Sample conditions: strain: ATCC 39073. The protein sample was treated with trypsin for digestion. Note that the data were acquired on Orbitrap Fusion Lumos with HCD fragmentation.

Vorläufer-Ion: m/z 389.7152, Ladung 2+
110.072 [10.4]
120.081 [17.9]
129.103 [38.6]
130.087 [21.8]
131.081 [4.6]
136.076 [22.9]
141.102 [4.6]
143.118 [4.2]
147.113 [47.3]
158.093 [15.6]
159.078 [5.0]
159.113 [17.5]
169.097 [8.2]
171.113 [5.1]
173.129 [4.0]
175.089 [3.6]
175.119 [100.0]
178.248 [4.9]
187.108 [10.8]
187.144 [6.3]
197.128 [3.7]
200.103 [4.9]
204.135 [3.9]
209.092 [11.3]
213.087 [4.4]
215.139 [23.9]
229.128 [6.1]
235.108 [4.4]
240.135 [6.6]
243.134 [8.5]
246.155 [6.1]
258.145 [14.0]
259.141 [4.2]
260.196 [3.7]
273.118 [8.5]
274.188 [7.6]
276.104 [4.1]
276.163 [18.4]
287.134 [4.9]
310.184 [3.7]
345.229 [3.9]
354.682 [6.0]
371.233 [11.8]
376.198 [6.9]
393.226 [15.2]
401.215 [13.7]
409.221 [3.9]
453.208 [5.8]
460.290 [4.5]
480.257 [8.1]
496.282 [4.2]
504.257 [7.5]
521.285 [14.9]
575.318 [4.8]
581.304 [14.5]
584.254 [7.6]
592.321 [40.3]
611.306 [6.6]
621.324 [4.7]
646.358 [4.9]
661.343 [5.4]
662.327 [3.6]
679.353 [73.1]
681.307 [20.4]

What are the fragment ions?
imm(F): 120.081
int. SA-CO: 131.081
y1-NH3: 158.093
int. SA: 159.078
a2: 159.113
b2-H2O: 169.097
y1: 175.119
b2: 187.108
int. AQ: 200.103
y2-NH3: 229.128
b3-H2O: 240.135
y2: 246.155
b3: 258.145
int. SAQ: 287.134
y3-NH3: 376.198
y3: 393.226
y4-NH3: 504.257
y4: 521.285
y5: 592.321
y6-H2O: 661.343
y6-NH3: 662.327
y6: 679.353

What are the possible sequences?
VSAQFAR (0.99)

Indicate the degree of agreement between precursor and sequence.
m/z calculated: 389.7139. Resulting error: +3.2 ppm.

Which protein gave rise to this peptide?
Formate dehydrogenase gamma subunit (Moth_0452, Q2RLA6), residues 195 to 201.

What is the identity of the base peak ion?
m/z 175.119, ion y1, the last residue (R), charge 1+.

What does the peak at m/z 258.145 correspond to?
The ion at m/z 258.145 is b3, corresponding to the first 3 residues (VSA), charge 1+.